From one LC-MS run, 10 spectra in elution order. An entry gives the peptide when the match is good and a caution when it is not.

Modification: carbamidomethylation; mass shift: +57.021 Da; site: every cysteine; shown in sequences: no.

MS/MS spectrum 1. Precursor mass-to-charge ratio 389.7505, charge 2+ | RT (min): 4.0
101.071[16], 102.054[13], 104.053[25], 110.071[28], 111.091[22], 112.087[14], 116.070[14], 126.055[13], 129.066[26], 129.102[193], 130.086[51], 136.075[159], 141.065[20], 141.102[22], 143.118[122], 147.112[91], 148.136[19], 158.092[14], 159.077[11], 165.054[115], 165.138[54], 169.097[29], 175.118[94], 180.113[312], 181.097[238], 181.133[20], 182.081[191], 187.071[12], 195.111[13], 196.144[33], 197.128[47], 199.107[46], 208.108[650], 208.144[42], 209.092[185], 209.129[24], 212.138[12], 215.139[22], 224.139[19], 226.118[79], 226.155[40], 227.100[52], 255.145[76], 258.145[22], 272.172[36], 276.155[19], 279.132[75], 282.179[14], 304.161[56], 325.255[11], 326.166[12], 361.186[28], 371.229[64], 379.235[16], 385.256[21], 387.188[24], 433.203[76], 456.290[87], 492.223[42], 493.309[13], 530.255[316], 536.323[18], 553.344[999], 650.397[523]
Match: KPPALPR
Assignment confidence: 90%
Competing matches: nothing close
Molecular formula: C36H63N11O8
Precursor mass error: +0.4 ppm
Ions assigned: 175.118: y1, 272.172: y2, 385.256: y3, 456.290: y4, 553.344: y5, 650.397: y6, 226.155: b2, 158.092: y1-NH3, 255.145: y2-NH3, 536.323: y5-NH3, 208.144: b2-H2O, 209.129: b2-NH3, 282.179: int PAL, 379.235: int PPAL, 112.087: Imm-R-NH3

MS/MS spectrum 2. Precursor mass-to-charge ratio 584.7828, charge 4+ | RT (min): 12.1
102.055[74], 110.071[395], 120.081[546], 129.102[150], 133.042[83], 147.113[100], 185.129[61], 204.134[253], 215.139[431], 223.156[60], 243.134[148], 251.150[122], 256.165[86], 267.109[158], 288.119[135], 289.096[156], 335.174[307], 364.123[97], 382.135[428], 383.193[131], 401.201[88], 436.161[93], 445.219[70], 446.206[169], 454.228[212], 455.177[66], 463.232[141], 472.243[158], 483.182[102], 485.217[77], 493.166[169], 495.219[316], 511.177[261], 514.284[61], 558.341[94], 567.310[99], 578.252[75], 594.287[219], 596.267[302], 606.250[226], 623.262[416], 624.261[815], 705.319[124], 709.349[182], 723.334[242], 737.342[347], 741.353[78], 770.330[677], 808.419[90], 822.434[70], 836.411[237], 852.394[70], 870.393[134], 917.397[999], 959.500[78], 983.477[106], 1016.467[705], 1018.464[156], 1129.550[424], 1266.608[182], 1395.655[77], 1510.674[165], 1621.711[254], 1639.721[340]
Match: unassigned

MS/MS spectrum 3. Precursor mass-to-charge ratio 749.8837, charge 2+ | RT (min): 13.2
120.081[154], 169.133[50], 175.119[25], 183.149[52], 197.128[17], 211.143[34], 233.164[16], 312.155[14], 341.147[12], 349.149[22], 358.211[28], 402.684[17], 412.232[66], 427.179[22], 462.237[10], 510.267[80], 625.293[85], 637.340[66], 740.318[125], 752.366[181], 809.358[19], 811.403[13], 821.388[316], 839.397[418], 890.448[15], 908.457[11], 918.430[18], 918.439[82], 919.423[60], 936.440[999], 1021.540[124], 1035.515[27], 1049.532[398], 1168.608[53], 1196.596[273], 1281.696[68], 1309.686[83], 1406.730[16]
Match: no reliable match

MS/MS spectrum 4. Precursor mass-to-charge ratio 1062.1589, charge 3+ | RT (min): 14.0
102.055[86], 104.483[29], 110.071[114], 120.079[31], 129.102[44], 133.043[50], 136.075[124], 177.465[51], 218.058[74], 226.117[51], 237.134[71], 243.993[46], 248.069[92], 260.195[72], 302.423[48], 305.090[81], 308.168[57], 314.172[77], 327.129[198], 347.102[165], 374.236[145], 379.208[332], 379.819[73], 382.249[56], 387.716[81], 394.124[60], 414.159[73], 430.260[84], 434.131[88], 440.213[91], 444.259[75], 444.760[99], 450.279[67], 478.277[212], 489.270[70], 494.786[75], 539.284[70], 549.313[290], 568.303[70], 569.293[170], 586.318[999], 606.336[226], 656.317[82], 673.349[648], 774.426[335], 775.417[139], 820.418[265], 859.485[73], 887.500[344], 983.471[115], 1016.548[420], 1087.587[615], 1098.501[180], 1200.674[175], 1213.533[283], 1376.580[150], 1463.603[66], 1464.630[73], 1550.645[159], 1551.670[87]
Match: unknown

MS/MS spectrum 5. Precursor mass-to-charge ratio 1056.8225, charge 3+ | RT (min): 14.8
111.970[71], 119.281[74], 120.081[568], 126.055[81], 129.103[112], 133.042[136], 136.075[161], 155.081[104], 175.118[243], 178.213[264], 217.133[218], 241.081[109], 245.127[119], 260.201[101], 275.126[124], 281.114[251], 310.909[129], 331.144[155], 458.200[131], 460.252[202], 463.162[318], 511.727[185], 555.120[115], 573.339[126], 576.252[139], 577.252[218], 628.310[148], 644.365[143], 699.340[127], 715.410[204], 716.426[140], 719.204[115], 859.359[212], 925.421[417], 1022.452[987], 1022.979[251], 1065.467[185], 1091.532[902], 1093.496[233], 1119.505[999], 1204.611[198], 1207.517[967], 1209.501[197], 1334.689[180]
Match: no peptide assigned

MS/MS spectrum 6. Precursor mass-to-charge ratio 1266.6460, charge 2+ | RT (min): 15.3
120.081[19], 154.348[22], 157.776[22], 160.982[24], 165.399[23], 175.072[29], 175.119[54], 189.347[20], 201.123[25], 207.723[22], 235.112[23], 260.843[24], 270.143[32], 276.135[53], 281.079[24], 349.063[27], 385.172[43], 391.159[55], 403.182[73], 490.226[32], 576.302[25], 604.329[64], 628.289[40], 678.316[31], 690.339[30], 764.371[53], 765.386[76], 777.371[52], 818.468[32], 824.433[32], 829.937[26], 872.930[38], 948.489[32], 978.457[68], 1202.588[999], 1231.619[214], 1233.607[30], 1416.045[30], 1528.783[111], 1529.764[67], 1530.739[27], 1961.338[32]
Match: SSLDFQVVQPSLPDSNTITQDLK
Assignment confidence: 90%
Competing matches: nothing close
Molecular formula: C110H178N28O40
Precursor mass error: +0.8 ppm
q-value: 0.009
Ions assigned: 604.329: y5, 818.468: y7, 1231.619: y11, 1528.783: y14, 175.072: b2, 403.182: b4, 678.316: b6, 777.371: b7, 270.143: b3-H2O, 385.172: b4-H2O, 391.159: int DFQ, 628.289: int PDSNTI, 120.081: Imm-F

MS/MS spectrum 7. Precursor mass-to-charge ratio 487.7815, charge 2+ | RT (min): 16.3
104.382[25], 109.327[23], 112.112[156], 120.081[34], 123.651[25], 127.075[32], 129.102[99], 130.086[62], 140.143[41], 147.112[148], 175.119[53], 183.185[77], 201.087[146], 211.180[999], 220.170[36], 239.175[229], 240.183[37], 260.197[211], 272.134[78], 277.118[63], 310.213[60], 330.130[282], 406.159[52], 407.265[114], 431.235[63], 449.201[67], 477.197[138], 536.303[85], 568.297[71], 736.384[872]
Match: no peptide assigned

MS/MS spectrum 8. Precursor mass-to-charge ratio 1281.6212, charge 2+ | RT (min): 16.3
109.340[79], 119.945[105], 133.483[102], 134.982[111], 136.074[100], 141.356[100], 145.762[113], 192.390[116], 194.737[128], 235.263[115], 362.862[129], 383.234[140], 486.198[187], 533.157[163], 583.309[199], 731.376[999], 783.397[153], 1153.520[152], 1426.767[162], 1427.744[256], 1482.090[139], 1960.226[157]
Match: unassigned

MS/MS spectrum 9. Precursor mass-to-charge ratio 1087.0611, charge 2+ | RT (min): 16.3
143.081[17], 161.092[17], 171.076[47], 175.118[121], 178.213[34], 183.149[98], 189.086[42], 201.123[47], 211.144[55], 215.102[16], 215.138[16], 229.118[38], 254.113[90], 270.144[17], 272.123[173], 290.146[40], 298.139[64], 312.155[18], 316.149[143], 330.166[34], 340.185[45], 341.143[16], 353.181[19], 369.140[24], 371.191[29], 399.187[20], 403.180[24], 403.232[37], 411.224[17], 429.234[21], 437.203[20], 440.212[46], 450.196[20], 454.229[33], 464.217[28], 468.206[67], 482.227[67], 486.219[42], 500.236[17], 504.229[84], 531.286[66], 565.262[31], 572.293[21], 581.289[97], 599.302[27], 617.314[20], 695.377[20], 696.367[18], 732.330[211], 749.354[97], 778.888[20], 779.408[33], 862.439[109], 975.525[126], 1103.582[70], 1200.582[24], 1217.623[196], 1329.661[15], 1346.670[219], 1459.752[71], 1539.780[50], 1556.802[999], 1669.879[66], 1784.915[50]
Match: no reliable match

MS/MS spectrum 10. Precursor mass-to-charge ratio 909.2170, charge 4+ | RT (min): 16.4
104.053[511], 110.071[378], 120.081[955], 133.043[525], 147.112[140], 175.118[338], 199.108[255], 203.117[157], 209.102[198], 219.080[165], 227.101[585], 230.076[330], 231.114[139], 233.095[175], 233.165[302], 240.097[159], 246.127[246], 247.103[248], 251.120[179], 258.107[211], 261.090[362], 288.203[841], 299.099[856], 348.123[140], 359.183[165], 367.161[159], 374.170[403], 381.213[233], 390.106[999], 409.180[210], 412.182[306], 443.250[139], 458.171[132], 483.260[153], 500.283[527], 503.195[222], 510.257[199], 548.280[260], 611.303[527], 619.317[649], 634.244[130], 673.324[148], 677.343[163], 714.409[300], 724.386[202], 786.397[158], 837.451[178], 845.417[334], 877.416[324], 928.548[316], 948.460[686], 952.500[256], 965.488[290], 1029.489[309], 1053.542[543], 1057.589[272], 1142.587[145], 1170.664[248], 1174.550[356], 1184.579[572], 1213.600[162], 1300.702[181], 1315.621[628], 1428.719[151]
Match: none found

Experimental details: Cleaved with trypsin. Measured on Orbitrap Fusion Lumos.